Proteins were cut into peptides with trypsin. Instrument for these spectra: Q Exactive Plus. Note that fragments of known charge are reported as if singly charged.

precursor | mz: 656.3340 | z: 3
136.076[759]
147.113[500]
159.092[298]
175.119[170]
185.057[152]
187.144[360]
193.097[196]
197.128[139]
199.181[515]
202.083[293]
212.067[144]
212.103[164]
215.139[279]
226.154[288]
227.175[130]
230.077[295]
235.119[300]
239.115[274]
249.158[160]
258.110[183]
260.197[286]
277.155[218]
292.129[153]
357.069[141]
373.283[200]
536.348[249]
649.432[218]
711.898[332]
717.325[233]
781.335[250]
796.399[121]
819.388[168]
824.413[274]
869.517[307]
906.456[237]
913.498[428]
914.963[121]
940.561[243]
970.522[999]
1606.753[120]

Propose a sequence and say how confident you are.
DNNSNPKQEAGYLYLIK [confident, 99%]

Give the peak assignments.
{"y1": 147.11, "y2": 260.20, "y3": 373.28, "y3^2": 187.14, "y4": 536.35, "y5": 649.43, "y7": 869.52, "y8": 940.56, "y12^2": 711.90, "b2": 230.08, "b2-H2O": 212.07, "a2": 202.08, "EAG internal": 258.11, "AGY internal": 292.13, "imm Y": 136.08}

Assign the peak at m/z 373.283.
The peak at m/z 373.283 is assigned to y3, which represents the last 3 residues (LIK), charge 1+.

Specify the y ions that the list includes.
y1, y2, y3, y4, y5, y7, y8 and y12.

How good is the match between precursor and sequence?
That is an error of +0.3 ppm, since the calculated m/z is 656.3338.